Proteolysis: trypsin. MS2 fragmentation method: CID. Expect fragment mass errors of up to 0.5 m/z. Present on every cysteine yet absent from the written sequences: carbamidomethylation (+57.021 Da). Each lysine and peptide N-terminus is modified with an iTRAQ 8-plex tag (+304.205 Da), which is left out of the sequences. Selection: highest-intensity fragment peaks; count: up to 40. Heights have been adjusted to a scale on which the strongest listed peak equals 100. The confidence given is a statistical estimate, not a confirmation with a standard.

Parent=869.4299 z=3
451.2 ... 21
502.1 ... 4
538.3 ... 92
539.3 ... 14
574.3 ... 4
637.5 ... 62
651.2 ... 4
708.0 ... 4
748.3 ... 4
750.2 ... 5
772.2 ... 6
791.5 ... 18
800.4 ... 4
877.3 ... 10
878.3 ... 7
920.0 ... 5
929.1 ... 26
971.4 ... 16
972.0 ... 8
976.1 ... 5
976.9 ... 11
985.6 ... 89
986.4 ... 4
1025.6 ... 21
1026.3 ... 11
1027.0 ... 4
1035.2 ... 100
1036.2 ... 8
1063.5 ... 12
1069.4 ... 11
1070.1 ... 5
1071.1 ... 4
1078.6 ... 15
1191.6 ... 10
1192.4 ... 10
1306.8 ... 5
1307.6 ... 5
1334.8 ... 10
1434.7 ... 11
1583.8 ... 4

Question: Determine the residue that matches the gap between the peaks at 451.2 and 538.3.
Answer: They sit 87.1 apart, and that matches serine (S) (residue mass 87.0).

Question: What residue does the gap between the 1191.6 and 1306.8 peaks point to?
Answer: Taking the difference yields 115.2, in agreement with aspartate (D), residue mass 115.0.

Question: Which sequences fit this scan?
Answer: PATSSEWQDQM(+15.99)CDIVSK
Assignment confidence: 0.99

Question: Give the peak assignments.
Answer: 451.2 -> y1+; 538.3 -> y2+; 539.3 -> y2+ isotope; 574.3 -> b3+; 637.5 -> y3+; 651.2 -> y8++; 748.3 -> b5+; 772.2 -> y10++; 791.5 -> b11++; 877.3 -> b6+; 878.3 -> b6+ isotope; 920.0 -> b13-H2O++; 929.1 -> b13++; 976.9 -> b14-H2O++ or b14-NH3++; 985.6 -> b14++; 1025.6 -> y6+; 1035.2 -> b15++; 1063.5 -> b7+; 1069.4 -> b16-H2O++; 1078.6 -> b16++; 1191.6 -> b8+; 1192.4 -> b8+ isotope; 1306.8 -> b9+; 1434.7 -> b10+

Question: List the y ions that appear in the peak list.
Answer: y1, y2, y3, y6, y8 and y10.

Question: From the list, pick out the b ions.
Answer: b3, b5, b6, b7, b8, b9, b10, b11, b13, b14, b15 and b16.

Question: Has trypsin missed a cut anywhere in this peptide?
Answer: No missed cleavages.